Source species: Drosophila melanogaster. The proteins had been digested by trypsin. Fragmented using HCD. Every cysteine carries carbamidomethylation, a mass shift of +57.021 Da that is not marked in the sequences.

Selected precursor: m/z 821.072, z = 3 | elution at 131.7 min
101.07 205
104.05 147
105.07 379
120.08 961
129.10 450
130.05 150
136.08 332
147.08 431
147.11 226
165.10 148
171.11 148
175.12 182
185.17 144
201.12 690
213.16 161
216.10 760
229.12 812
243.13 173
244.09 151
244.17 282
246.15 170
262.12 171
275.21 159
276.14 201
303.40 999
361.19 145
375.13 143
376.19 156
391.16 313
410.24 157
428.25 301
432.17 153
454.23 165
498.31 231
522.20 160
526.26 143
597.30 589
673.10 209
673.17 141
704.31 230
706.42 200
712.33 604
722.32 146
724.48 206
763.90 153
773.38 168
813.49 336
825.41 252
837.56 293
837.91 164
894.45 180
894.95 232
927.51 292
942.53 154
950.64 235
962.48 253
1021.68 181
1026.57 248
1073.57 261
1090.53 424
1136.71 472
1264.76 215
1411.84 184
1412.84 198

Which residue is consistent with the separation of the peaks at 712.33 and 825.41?
The distance between the peaks is 113.08, which fits the residue mass of leucine or isoleucine (L/I), 113.08.

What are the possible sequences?
#1 SQTDLELEVENLGAHLN(deam)AYTSR (confidence 99%)

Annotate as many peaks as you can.
mz,ion
101.07,imm. Q
136.08,imm. Y
175.12,y1
216.10,b2
432.17,b4
526.26,y4
597.30,y5
712.33,y6
773.38,y14++
825.41,y7
837.91,y15++
894.45,y16++
894.95,y16++ isotope
962.48,y8
1090.53,y10

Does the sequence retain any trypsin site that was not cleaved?
Missed cleavages: none.

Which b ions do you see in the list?
b2 and b4.

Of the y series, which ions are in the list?
y1, y4, y5, y6, y7, y8, y10, y14, y15 and y16.